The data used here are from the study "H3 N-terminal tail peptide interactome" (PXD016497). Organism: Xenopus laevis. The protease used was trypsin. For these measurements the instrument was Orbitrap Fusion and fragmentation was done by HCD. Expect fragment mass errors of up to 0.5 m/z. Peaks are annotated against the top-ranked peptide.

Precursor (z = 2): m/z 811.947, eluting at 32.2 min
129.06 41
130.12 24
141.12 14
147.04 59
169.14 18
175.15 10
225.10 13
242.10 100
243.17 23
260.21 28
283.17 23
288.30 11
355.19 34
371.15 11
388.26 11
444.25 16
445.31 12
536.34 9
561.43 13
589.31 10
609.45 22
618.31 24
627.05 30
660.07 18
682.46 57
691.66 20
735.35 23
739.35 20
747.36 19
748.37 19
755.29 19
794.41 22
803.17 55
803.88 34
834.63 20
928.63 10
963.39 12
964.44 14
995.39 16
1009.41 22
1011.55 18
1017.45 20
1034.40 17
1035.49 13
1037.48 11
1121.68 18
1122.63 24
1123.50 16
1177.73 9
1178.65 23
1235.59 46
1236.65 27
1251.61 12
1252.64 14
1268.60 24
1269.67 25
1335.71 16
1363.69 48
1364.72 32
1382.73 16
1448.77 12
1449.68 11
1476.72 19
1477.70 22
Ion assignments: 147.04 -> y1 | 260.21 -> y2 | 388.26 -> y3 | 589.31 -> y5 | 1268.60 -> y11 | 755.29 -> y13^2 | 242.10 -> b2 | 355.19 -> b3 | 963.39 -> b8 | 1034.40 -> b9 | 1121.68 -> b10 | 561.43 -> b10^2 | 1235.59 -> b11 | 618.31 -> b11^2 | 1363.69 -> b12 | 1476.72 -> b13 | 129.06 -> y1-H2O | 371.15 -> y3-NH3 | 1251.61 -> y11-NH3 | 225.10 -> b2-NH3 | 1017.45 -> b9-NH3 | 1335.71 -> a12 | 1448.77 -> a13 | 682.46 -> b12^2 or y12-H2O^2 | 803.17 -> p-H2O^2 | 803.88 -> p-NH3^2 | 1035.49 -> b9+i | 1236.65 -> b11+i | 1364.72 -> b12+i | 1477.70 -> b13+i
Potential peptides:
* IQIPRPEEASNQIK (very strong, 99%)
Elemental formula: C70H119N21O23
Explained intensity: 58%
Backbone bonds with an ion: 9 of 13
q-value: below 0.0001
Observed mass: 1621.879 Da
Order taken from the database: P4-E8